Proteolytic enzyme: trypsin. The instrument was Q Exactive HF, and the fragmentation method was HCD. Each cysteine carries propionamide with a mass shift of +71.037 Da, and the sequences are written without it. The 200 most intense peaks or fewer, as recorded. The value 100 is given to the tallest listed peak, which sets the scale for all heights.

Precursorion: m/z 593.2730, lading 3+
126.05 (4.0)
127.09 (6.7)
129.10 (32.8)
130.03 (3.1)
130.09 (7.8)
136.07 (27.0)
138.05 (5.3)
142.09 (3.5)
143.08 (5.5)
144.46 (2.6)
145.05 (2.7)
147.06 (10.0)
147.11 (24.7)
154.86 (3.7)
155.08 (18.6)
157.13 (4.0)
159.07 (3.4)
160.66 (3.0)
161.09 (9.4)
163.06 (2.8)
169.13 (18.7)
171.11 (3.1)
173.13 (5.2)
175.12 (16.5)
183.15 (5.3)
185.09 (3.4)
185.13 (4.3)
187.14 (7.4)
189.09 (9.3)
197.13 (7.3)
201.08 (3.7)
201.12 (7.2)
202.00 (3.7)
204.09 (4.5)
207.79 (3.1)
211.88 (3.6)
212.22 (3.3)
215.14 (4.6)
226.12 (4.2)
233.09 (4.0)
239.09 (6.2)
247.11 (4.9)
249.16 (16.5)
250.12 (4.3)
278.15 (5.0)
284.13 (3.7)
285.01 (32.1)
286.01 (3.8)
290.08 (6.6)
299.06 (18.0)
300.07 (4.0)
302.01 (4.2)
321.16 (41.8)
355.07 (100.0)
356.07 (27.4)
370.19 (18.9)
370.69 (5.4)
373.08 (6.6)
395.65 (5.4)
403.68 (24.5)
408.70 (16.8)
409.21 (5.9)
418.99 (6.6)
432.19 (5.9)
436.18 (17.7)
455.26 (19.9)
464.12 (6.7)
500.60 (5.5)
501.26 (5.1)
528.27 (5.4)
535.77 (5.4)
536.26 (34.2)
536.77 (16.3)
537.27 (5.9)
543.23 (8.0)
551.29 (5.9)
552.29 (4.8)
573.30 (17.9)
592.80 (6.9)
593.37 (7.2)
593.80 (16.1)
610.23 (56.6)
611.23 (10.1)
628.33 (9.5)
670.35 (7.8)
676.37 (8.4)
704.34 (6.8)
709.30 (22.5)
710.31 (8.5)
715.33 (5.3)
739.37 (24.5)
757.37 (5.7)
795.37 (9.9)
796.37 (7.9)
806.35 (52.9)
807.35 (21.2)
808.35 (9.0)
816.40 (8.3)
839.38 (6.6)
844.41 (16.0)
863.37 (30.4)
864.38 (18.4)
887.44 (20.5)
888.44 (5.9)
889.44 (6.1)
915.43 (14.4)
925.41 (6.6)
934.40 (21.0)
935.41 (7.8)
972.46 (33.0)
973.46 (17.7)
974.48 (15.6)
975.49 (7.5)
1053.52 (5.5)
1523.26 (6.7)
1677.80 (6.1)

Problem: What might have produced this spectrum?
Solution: TSIRDPCAGPVCDCK
Estimated confidence: high, 99%

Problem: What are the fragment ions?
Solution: y1-H2O (129.10); y1-NH3 (130.09); y1 (147.11); a2 (161.09); b2 (189.09); internal AGP (226.12); b5-H2O++ (278.15); y2 (321.16); y6++ (403.68); y7++ (432.19); y3 (436.18); internal CDC (464.12); b5 (573.30); y4 (610.23); y4 isotope (611.23); b6 (670.35); y5 (709.30); y13++ (795.37); y6 (806.35); y6 isotope (807.35); y6 2nd isotope (808.35); a7 (816.40); b7 (844.41); y7 (863.37); a8 (887.44); b8 (915.43); y8 (934.40); y8 isotope (935.41); b9 (972.46); b9 isotope (973.46)